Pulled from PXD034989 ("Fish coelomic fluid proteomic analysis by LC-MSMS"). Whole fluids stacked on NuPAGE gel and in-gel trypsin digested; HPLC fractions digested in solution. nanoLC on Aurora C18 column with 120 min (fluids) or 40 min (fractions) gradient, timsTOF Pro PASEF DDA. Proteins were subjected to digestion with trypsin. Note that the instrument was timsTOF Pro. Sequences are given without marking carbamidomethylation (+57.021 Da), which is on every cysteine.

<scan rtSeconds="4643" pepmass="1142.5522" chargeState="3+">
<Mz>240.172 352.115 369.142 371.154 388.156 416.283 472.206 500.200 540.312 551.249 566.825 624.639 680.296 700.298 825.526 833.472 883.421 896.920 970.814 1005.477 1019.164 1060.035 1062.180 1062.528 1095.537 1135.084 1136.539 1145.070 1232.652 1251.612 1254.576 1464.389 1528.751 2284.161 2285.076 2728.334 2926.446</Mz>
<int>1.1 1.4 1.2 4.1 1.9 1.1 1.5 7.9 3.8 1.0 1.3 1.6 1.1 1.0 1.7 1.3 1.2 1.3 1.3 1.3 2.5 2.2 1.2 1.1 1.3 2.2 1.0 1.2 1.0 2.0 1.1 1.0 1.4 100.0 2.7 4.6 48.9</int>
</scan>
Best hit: [Acetyl]-AEQEPTPEQLAALAAANESDESSVNYKPPAQK [0.90]
Chemical formula: C146H229N39O56
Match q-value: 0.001
Observed mass: 3424.635 Da
Residues the ladder does not order: A1-Q3, P5-T6, P7-E8, Q9-A11, A12-A16, N17-K27, P28-K32
Assignments: 540.31 -> y(5), 896.92 -> y(16)^2, 1095.54 -> y(21)^2, 1251.61 -> y(24)^2, 2728.33 -> y(26), 2926.45 -> y(28), 1019.16 -> y(29)^3, 371.15 -> b(3), 500.20 -> b(4), 680.30 -> b(6)-H2O, 472.21 -> a(4), 1136.54 -> precursor-H2O^3